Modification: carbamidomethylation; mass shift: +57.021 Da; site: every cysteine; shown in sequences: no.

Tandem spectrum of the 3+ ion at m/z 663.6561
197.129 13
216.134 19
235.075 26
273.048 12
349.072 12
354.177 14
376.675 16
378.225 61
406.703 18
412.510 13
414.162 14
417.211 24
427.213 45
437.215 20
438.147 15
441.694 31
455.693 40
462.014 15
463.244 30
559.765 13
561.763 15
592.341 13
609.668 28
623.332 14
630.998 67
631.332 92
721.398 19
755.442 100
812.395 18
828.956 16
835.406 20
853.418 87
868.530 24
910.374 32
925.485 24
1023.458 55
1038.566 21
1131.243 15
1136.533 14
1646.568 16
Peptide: no reliable match
Neutral mass: 1987.946 Da

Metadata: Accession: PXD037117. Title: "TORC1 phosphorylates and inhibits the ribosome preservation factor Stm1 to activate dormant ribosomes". Species listed for the study: Saccharomyces cerevisiae and Homo sapiens. Measurements were performed with Orbitrap Fusion Lumos as the instrument.